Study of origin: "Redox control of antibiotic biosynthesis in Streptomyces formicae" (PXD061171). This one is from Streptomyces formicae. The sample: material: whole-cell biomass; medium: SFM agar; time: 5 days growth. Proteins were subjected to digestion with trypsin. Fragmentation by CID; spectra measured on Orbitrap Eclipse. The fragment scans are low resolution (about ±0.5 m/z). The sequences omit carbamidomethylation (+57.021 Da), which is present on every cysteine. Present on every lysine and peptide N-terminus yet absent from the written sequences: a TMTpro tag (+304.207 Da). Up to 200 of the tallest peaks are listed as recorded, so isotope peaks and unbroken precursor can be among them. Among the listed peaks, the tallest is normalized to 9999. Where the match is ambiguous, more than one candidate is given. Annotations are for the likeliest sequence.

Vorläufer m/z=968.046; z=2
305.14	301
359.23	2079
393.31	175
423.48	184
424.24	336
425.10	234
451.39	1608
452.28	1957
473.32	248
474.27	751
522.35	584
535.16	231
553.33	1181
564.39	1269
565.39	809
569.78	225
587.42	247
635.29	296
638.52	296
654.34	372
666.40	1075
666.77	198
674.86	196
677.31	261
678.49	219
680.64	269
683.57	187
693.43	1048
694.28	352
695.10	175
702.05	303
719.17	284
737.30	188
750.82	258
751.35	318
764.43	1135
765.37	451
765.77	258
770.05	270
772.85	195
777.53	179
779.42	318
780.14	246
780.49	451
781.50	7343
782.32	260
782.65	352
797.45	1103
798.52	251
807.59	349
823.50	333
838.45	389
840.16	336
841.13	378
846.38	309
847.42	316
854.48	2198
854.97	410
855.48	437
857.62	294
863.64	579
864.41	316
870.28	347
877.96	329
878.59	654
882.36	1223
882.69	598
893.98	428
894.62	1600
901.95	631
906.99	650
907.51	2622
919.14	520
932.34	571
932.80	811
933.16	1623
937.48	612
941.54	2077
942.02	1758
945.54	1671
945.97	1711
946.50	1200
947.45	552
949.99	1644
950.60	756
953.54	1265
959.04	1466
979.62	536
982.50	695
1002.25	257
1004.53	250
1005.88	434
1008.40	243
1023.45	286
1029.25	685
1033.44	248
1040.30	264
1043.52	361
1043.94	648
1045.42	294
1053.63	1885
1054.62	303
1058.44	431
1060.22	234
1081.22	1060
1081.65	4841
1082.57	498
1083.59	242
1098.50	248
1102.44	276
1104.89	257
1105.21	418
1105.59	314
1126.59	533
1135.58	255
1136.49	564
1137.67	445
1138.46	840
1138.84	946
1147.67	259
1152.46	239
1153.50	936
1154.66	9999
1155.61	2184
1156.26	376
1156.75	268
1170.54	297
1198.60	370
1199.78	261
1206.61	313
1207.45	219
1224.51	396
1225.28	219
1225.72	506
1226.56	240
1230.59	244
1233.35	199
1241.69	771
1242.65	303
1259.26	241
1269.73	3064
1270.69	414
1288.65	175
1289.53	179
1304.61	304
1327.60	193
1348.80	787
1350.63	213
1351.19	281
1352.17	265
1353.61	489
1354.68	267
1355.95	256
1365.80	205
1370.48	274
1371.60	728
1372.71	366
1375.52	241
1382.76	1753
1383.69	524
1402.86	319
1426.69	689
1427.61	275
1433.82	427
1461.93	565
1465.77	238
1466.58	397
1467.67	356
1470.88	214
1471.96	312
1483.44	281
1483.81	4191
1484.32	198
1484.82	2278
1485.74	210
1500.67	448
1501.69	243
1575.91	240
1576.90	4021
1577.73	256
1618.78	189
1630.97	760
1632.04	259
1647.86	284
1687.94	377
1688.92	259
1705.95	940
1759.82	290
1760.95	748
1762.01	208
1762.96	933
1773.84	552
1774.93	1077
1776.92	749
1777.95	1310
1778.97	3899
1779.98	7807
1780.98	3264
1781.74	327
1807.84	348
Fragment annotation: [(359.23, "y3"), (474.27, "y4"), (587.42, "y5"), (797.45, "y7"), (854.48, "y8"), (982.50, "y9"), (1053.63, "y10"), (1154.66, "y11"), (1269.73, "y12"), (1382.76, "y13"), (1483.81, "y14"), (452.28, "b1"), (553.33, "b2"), (666.40, "b3"), (781.50, "b4"), (882.36, "b5"), (953.54, "b6"), (1081.65, "b7"), (1138.46, "b8"), (1348.80, "b10"), (1576.90, "b12"), (1647.86, "b13"), (1760.95, "b14"), (780.49, "y7-NH3"), (1465.77, "y14-H2O"), (764.43, "b4-NH3"), (1630.97, "b13-NH3"), (424.24, "a1"), (638.52, "a3"), (959.04, "p-H2O 2+"), (765.37, "b4-NH3 M+1"), (782.32, "b4 M+1"), (798.52, "y7 M+1"), (1054.62, "y10 M+1"), (1082.57, "b7 M+1"), (1155.61, "y11 M+1"), (1270.69, "y12 M+1"), (1383.69, "y13 M+1"), (1577.73, "b12 M+1"), (1632.04, "b13-NH3 M+1"), (1762.01, "b14 M+1")]
Proposed sequence: FTLDTAQGPLLDALR - 99%
Share of listed intensity explained: 41%
Protein match: DUF2252 domain-containing protein (KY5_2043, A0A291Q5P5)
Position in protein: 168-182
Protein's organism: Streptomyces formicae
Observed mass: 1934.077 Da
Peptide ends: one end was not made by the enzyme
Order not shown by the fragments: P9-L10